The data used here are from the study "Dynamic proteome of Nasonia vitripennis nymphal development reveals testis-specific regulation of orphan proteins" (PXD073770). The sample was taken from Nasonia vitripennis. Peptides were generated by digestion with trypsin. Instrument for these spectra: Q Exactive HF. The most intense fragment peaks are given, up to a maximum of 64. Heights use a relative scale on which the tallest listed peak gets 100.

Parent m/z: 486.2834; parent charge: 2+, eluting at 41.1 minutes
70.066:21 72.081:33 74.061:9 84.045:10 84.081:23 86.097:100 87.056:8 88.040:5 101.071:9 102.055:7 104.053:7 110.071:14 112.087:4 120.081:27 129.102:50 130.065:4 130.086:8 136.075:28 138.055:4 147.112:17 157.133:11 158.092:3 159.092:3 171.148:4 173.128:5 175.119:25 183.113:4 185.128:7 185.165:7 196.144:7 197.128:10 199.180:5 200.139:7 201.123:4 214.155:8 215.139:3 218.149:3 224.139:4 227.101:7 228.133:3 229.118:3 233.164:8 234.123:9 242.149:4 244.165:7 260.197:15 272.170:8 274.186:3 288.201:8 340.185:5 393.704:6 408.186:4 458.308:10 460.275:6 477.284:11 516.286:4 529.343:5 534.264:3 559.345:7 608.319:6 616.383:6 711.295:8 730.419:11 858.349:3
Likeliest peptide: QLNSAGLLR
Probability: 0.99
PTMs: none | Chemical formula: C41H74N14O13 | Calculated mass: 970.5560 Da | Precursor mass error: -3.8 ppm | Share of listed intensity explained: 33% | Bonds covered: 6 of 8 | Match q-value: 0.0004 | Source protein: Protein kinase domain-containing protein (100123698, A0A7M7GC83) | Position in protein: 678-686 | Stretches of unproven order: Q1-L2, G6-L7
Annotated peaks:
- 84.045: immonium Q-NH3
- 86.097: immonium L/I
- 87.056: immonium N
- 101.071: a1
- 112.087: immonium R-NH3
- 158.092: y1-NH3
- 175.119: y1
- 214.155: a2
- 224.139: b2-H2O
- 242.149: b2
- 288.201: y2
- 458.308: y4
- 477.284: parent-H2O 2+
- 529.343: y5
- 616.383: y6
- 730.419: y7